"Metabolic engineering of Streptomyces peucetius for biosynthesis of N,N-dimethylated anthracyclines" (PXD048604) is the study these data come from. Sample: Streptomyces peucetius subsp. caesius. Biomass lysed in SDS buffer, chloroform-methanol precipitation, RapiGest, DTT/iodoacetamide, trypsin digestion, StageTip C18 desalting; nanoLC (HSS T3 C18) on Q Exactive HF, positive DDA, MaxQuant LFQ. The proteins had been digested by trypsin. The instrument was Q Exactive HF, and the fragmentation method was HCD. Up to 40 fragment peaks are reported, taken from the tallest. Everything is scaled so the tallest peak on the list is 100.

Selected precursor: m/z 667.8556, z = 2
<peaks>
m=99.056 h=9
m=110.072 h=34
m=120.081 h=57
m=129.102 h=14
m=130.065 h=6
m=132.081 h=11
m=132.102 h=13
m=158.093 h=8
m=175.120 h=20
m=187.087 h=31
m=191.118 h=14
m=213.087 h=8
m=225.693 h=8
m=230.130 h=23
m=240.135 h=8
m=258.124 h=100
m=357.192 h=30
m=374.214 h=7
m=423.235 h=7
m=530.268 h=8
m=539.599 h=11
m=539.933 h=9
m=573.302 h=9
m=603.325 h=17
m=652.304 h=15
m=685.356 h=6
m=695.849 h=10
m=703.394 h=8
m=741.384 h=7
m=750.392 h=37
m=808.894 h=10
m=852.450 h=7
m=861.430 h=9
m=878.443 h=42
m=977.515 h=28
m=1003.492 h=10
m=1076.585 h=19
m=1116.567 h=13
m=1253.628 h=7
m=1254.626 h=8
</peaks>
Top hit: AWVVQFTQGAAR picked at isotope +1
Confidence: fairly high
Modified residues: none
Theoretical neutral mass: 1332.6939 Da
Backbone bonds with an ion: 7 of 11
Order not fixed by the main ion series: A1-W2, T7-Q8, G9-A11
Ions assigned: 258.12 -> b2 | 120.08 -> imm. F | 878.44 -> y8 | 750.39 -> y7 | 357.19 -> b3 | 977.52 -> y9 | 230.13 -> a2 | 175.12 -> y1 | 1076.59 -> y10 | 603.33 -> y6 | 861.43 -> y8-NH3 | 158.09 -> y1-NH3 | 374.21 -> y4